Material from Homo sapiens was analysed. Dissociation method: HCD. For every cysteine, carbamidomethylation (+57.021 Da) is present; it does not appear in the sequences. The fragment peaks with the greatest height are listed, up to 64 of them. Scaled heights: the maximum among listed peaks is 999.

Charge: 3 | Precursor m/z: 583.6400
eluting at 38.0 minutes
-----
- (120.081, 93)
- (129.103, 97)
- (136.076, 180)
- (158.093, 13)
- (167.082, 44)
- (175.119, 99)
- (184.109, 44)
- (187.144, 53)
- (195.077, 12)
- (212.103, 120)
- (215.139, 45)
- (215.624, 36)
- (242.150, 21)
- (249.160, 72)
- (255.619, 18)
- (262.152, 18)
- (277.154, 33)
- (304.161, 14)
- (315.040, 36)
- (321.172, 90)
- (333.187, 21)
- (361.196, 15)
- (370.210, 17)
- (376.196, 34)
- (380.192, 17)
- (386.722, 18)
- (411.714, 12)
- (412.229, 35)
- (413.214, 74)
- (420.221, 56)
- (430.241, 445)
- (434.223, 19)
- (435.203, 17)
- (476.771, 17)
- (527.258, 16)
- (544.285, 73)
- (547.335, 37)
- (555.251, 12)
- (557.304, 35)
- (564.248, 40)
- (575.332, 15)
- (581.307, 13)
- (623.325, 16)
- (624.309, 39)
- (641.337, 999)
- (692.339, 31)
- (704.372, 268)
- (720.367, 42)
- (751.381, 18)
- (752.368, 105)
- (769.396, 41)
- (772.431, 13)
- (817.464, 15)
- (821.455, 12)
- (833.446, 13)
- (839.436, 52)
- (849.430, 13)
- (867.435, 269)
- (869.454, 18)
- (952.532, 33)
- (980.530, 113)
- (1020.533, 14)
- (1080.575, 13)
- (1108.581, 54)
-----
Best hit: MTKTIEYLQPNPASR - 0.99
PTMs: none
Calculated monoisotopic mass: 1747.8927 Da
Matched intensity: 83%
Backbone bonds with an ion: 11 of 14
From protein: Endophilin-A1 (SH3GL2, Q99962)
Location: 51-65
Organism: Homo sapiens
Observed mass: 1747.898 Da
Order taken from the database: M1-K3, T4-I5
Marked peaks:
-----
- (120.081, 93) ?
- (129.103, 97) ?
- (136.076, 180) imm. Y
- (158.093, 13) y1-NH3+
- (167.082, 44) ?
- (175.119, 99) y1+
- (184.109, 44) internal-PN-CO
- (187.144, 53) internal-TI-CO
- (195.077, 12) ?
- (212.103, 120) internal-PN
- (215.139, 45) internal-TI
- (215.624, 36) y4++
- (242.150, 21) internal-LQ
- (249.160, 72) internal-YL-CO
- (255.619, 18) ?
- (262.152, 18) y2+
- (277.154, 33) internal-YL
- (304.161, 14) ?
- (315.040, 36) ?
- (321.172, 90) y6++
- (333.187, 21) y3+
- (361.196, 15) b3+
- (370.210, 17) ?
- (376.196, 34) y7-H2O++
- (380.192, 17) internal-PNPA
- (386.722, 18) ?
- (411.714, 12) ?
- (412.229, 35) y4-H2O+
- (413.214, 74) y4-NH3+
- (420.221, 56) ?
- (430.241, 445) y4+
- (434.223, 19) b7++
- (435.203, 17) ?
- (476.771, 17) ?
- (527.258, 16) y5-NH3+
- (544.285, 73) y5+
- (547.335, 37) ?
- (555.251, 12) ?
- (557.304, 35) b5-H2O+
- (564.248, 40) ?
- (575.332, 15) b5+
- (581.307, 13) ?
- (623.325, 16) y6-H2O+
- (624.309, 39) y6-NH3+
- (641.337, 999) y6+
- (692.339, 31) ?
- (704.372, 268) b6+
- (720.367, 42) ?
- (751.381, 18) y7-H2O+
- (752.368, 105) y7-NH3+
- (769.396, 41) y7+
- (772.431, 13) ?
- (817.464, 15) ?
- (821.455, 12) ?
- (833.446, 13) ?
- (839.436, 52) a7+
- (849.430, 13) b7-H2O+
- (867.435, 269) b7+
- (869.454, 18) ?
- (952.532, 33) ?
- (980.530, 113) b8+
- (1020.533, 14) ?
- (1080.575, 13) a9+
- (1108.581, 54) b9+
-----